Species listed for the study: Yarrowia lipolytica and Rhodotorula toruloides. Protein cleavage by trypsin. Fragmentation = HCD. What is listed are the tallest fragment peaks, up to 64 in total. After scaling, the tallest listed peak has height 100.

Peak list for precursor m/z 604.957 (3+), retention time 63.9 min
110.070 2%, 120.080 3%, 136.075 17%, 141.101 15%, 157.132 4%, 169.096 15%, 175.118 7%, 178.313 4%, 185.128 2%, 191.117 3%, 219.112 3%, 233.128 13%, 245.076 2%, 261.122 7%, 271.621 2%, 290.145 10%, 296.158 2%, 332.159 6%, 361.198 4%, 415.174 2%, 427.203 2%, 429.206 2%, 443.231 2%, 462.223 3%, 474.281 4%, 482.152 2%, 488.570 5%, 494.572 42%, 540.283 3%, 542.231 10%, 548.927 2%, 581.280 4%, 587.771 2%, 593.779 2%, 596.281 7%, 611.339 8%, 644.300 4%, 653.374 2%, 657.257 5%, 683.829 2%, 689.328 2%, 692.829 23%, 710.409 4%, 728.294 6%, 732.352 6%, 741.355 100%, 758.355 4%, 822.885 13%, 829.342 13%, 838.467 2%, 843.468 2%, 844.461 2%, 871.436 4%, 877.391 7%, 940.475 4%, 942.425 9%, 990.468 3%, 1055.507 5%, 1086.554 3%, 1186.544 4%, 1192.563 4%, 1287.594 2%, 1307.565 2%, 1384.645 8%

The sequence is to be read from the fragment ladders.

Precursor (3+) at m/z 604.957: neutral mass 1811.849 Da.

For the y series, read from the C-terminus and start from water plus a proton (19.018):
y1 175.118: +156.100 = R
y2 290.145: +115.027 = D
y4 542.231: +252.086 = a gap (could be D + H, in either order)
y5 657.257: +115.026 = D
y6 728.294: +71.037 = A
y7 829.342: +101.048 = T
y8 942.425: +113.083 = L/I
y9 1055.507: +113.082 = L/I
y10 1186.544: +131.037 = M
y11 1287.594: +101.050 = T
y12 1384.645: +97.051 = P
Mass difference, last y ion to MH+: 428.21 = residues left unassigned

From the N-terminus, the b series, with one proton (1.007) as its origin:
b2 169.096: +168.089 = a gap (could be A + P, in either order)
b3 332.159: +163.063 = Y
b? 758.355: +426.196 = residues left unassigned
b? 871.436: +113.081 = L/I

b 332.159 plus y 1384.645 differs from the neutral mass plus two protons by 97.06 = P

These singly charged ions give only part of the sequence: (168.089 Da)YPPTMLLTAD(252.086 Da)DR. I and L are not distinguished.

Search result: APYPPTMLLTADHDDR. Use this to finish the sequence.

168.089 Da is AP, whose residues add up to 168.090.
252.086 Da is HD, whose residues add up to 252.086.
Calculated mass 1811.851 Da; observed 1811.849 Da.

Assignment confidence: 0.99
Peak labels:
y13²⁺ 741.36
y13³⁺ 494.57
y12²⁺ 692.83
Imm-Y 136.08
a2 141.10
b2 169.10
internal-PY-CO 233.13
y14²⁺ 822.89
y7 829.34
y2 290.15
y4 542.23
y8 942.43
y12 1384.65
y1 175.12
internal-PY 261.12
y6 728.29
y13-H2O²⁺ 732.35
b3 332.16
y5 657.26
y9 1055.51
y11²⁺ 644.30
y15³⁺ 581.28
y10 1186.54
b7 758.36
b8 871.44
internal-PPTML 540.28
y7²⁺ 415.17
internal-PTML 443.23
y11 1287.59
y12-H2O²⁺ 683.83
y14³⁺ 548.93
Imm-H 110.07
y10²⁺ 593.78
internal-PPTM 427.20
y4²⁺ 271.62
internal-PPT 296.16